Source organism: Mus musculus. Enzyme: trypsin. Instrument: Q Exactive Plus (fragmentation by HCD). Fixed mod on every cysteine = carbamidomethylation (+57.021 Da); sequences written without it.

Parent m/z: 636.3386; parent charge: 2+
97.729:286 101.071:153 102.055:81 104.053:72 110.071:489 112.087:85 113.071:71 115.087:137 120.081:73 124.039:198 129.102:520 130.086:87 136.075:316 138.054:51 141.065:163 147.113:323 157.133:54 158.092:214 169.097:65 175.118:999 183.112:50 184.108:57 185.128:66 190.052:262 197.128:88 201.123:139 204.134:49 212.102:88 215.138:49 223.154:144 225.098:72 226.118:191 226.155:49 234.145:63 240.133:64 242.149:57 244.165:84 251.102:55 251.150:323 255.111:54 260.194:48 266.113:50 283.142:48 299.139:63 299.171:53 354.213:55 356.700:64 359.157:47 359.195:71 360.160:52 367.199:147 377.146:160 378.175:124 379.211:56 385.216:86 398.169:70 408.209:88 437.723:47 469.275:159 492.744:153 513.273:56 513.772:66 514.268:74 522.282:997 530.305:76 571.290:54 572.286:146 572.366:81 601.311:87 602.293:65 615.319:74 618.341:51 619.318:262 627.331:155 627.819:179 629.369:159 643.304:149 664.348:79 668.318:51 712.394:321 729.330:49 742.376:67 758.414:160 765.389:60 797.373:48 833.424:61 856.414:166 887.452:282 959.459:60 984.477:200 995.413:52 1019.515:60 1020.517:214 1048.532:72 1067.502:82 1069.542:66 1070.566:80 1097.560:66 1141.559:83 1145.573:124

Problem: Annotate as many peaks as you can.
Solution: 101.071 -> Imm-Q, 102.055 -> Imm-E, 112.087 -> Imm-R-NH3, 158.092 -> y1-NH3, 175.118 -> y1, 201.123 -> a2, 385.216 -> b3, 492.744 -> b8++, 513.273 -> y4-NH3, 513.772 -> y8-NH3++, 514.268 -> b4, 522.282 -> y8++, 530.305 -> y4, 571.290 -> y9-NH3++, 627.331 -> precursor-H2O++, 627.819 -> precursor-NH3++, 629.369 -> y5, 643.304 -> b5, 742.376 -> b6, 758.414 -> y6, 856.414 -> b7, 887.452 -> y7, 984.477 -> b8, 1097.560 -> b9, 1141.559 -> y9-NH3

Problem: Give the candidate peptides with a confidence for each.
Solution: IDREEVNQLR [very high]